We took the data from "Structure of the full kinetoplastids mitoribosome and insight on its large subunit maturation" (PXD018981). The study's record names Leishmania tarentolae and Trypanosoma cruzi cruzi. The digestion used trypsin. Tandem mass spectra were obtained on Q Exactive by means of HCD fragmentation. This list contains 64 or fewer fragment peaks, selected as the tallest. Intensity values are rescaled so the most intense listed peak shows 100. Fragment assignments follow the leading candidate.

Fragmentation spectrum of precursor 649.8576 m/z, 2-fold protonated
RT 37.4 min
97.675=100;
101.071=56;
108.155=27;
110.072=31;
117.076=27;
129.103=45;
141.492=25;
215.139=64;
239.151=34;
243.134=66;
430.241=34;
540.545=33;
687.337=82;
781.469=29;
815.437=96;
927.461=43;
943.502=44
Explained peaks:
101.071,Imm-Q
215.139,a2
243.134,b2
430.241,y4
687.337,y6
815.437,y7
943.502,y8
Proposed peptide: ELLQKQESAPR - 99%
Mods: none
Share of listed intensity explained: 53%
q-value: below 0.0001
Organism: Leishmania tarentolae
Precursor neutral mass: 1297.701 Da
Order not fixed by the main ion series: E1-L2, Q6-E7, S8-R11